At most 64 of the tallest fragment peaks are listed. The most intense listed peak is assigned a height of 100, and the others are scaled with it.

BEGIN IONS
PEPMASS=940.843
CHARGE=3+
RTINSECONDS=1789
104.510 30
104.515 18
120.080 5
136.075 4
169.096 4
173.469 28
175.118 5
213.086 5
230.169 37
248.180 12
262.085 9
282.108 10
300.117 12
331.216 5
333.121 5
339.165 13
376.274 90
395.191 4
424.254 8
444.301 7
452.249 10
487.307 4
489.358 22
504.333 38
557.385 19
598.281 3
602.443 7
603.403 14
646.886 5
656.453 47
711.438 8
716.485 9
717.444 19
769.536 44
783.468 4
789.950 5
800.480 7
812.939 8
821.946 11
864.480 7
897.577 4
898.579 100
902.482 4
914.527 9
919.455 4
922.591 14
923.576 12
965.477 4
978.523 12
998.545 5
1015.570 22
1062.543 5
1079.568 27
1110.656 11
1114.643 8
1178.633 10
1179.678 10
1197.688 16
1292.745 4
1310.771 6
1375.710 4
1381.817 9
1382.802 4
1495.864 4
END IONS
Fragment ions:
y1: 376.274
y2: 504.333
y3: 603.403
y4: 717.444
y5: 864.480
y6: 978.523
y7: 1079.568
y8: 1178.633
b1: 331.216
b2: 444.301
b3: 557.385
b4: 656.453
b5: 769.536
b6: 898.579
b8: 1110.656
b9: 1197.688
b10: 1310.771
b11: 1381.817
b12: 1495.864
y2-NH3: 487.307
y5-CH4SO: 800.480
y6-CH4SO: 914.527
y7-CH4SO: 1015.570
y7-NH3: 1062.543
y8-CH4SO: 1114.643
y10-CH4SO: 1375.710
b9-H2O: 1179.678
int PD: 213.086
int NM(+15.99): 262.085
int PDS-H2O: 282.108
int PDS: 300.117
int ANM(+15.99): 333.121
int PDSLAN: 598.281
intact tag: 230.169
What it could be: {"(+229.16)-TILVIEPDSLANM(+15.99)VTNM(+15.99)NVQK(+229.16)": "99%"}
Monoisotopic mass: 2819.5178 Da; Cleavages seen: 19 of 20; Organism: Chaetomium thermophilum; Observed mass: 2819.507 Da; Order not fixed by the main ion series: P7-D8

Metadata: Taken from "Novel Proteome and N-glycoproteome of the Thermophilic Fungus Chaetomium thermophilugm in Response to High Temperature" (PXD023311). The sample was taken from Thermochaetoides thermophila. Sample conditions: strain: CGMCC 3.17990; material: mycelium; medium: CCM medium; time: 3 days growth; temperature: 30, 50 and 55 °C mixed in one TMT set; fraction: 14. Peptides were generated by digestion with trypsin. Measured on Q Exactive Plus (HCD).